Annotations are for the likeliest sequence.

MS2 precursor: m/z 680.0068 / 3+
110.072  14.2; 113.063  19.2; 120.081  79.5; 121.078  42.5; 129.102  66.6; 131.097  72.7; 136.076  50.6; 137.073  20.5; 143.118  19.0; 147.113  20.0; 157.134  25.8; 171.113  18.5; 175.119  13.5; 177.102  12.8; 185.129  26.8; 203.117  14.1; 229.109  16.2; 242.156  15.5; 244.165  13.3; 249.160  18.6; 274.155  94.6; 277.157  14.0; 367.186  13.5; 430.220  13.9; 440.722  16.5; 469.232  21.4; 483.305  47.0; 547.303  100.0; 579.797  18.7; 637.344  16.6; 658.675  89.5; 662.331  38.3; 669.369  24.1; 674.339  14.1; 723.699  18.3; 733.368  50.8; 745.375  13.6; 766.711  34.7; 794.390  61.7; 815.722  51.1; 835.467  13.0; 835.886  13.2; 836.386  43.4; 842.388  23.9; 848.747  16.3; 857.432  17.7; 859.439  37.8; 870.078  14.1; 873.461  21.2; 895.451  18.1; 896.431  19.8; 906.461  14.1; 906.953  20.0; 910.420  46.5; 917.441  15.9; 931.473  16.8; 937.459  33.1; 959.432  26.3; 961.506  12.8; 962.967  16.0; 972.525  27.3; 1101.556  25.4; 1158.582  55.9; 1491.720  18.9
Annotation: 147.113 = y1+ +K, 547.303 = y4+ +PM[Oxidation]R, 274.155 = y4++, 662.331 = y5+ +D, 733.368 = y6+ +A, 367.186 = y6++, 440.722 = y7++ +F, 937.459 = y8+ +G, 469.232 = y8++, 962.967 = y16++, 185.129 = b2+ +LA, 859.439 = b7+, 430.220 = b7++, 972.525 = b8+ +L, 1101.556 = b9+ +E, 1158.582 = b10+ +G, 579.797 = b10++, 1491.720 = b13+ +FAD, 129.102 = y1-H2O+, 483.305 = y4-CH4SO+, 242.156 = y4-CH4SO++, 669.369 = y6-CH4SO+, 873.461 = y8-CH4SO+, 157.134 = a2+, 658.675 = p-CH4SO+++, 674.339 = p-NH3+++, 120.081 = immonium F
Putative IDs:
1. LAM[Oxidation]IREELEGFADPM[Oxidation]RK (confidence 99%)
Modifications: oxidation on M3 and oxidation on M15 | Theoretical neutral mass: 2037.0023 Da | Share of listed intensity explained: 53% | Observed mass: 2036.999 Da

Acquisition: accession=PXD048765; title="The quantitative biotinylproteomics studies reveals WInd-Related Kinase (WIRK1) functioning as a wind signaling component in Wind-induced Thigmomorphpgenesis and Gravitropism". The sample was taken from Arabidopsis thaliana. Recorded for this sample: material: aerial parts; treatment: wind 4 m/s for 5 min; genotype: MKK2-TurboID transgenic. Spectra were acquired on Orbitrap Fusion Lumos.